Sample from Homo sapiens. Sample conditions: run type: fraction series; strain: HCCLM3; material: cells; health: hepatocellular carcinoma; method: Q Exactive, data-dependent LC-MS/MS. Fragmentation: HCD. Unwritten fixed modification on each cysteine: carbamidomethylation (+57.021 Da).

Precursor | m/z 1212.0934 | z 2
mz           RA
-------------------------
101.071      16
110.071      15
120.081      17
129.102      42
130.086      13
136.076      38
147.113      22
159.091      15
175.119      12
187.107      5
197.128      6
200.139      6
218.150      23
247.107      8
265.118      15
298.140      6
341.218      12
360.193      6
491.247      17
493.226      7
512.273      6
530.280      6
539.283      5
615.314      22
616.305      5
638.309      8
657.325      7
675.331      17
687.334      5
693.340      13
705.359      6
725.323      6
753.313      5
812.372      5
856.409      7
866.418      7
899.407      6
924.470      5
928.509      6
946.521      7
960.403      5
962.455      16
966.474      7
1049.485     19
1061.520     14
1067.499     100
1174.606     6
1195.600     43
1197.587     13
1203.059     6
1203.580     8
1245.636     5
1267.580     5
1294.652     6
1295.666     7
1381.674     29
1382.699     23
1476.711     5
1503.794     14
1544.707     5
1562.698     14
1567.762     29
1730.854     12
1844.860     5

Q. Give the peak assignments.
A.
y1 +K	147.113
y2 +A	218.150
y5 +GSE	491.247
y6 +F	638.309
y8 +SS	812.372
y9 +S	899.407
y11 +PA	1067.499
y12 +K	1195.600
y13 +V	1294.652
y14 +S	1381.674
y15 +W	1567.762
y16 +Y	1730.854
b2 +YT	265.118
b4 +LD	493.226
b6 +SL	693.340
b7 +Y	856.409
y1-H2O	129.102
y1-NH3	130.086
y2-H2O	200.139
y11-H2O	1049.485
b2-H2O	247.107
b3-H2O	360.193
b6-H2O	675.331
precursor-NH3++	1203.580
int. SV	187.107
immonium F	120.081
immonium Y	136.076
immonium W	159.091
y13 iso1	1295.666

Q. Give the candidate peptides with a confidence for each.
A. YTLDSLYWSVKPASSSFGSEAK
Confidence: 0.99

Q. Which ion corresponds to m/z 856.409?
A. The peak at m/z 856.409 comes from b7, that is, the first 7 residues (YTLDSLY), charge 1+.

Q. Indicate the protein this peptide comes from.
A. Ribosomal biogenesis protein LAS1L (LAS1L, Q9Y4W2), residues 530 to 551.